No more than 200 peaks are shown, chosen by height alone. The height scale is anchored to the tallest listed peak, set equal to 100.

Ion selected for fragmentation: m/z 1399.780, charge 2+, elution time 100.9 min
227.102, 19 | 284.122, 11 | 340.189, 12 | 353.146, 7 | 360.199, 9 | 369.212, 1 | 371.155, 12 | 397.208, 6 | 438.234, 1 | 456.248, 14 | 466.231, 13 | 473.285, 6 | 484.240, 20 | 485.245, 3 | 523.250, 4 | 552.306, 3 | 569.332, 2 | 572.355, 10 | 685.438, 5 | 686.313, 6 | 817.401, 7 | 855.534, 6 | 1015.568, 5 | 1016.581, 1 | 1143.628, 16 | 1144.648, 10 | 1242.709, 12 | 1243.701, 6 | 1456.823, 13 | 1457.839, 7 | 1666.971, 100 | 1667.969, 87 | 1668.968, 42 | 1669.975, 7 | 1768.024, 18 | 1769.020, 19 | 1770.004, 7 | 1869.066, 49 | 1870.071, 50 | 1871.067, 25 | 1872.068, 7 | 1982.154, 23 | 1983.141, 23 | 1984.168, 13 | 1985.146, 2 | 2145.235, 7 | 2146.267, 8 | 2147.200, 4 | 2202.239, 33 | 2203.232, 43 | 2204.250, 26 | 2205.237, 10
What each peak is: 360.199 y(3)+ | 473.285 y(4)+ | 572.355 y(5)+ | 685.438 y(6)+ | 855.534 y(8)+ | 1015.568 y(9)+ | 1143.628 y(10)+ | 1242.709 y(11)+ | 1456.823 y(13)+ | 1666.971 y(15)+ | 1768.024 y(16)+ | 1869.066 y(17)+ | 1982.154 y(18)+ | 2145.235 y(19)+ | 2202.239 y(20)+ | 484.240 b(5)+ | 817.401 b(8)+ | 466.231 b(5)-H2O+ | 456.248 a(5)+ | 227.102 internal PE | 340.189 internal PEI | 371.155 internal SGPE | 397.208 internal GPEI | 485.245 b(5)+ iso1 | 1457.839 y(13)+ iso1 | 1667.969 y(15)+ iso1 | 1668.968 y(15)+ iso2 | 1669.975 y(15)+ iso3 | 1769.020 y(16)+ iso1 | 1870.071 y(17)+ iso1 | 1871.067 y(17)+ iso2 | 1872.068 y(17)+ iso3 | 1983.141 y(18)+ iso1 | 2203.232 y(20)+ iso1 | 2204.250 y(20)+ iso2 | 2205.237 y(20)+ iso3
Assignment: ISGPEIGYITTPITLVQC[Carbamidomethyl]GLIVLGQR, probability 99%
PTMs: carbamidomethylation on C18
Elemental formula: C126H212N32O37S
Monoisotopic mass: 2797.5412 Da
Explained intensity: 90%
Bond coverage: 16 of 25
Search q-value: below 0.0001
Measured neutral mass: 2797.545 Da

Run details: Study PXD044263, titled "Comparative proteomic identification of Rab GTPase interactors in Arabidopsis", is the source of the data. Species: Arabidopsis thaliana. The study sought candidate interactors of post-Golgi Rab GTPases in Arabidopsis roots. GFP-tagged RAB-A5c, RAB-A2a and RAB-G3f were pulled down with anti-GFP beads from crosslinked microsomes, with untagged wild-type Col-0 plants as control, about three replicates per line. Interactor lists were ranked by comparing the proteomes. Conditions of this sample: strain: Col-0; material: roots; treatment: naphthyl acetic acid; dose: 5 µM; time: 3 days after treatment (17 days growth); medium: 0.3x Murashige and Skoog, 1% sucrose, liquid; extract: anti-GFP co-immunoprecipitation of crosslinked microsomes. The peptides come from proteins digested with trypsin. Acquisition was done on Q Exactive.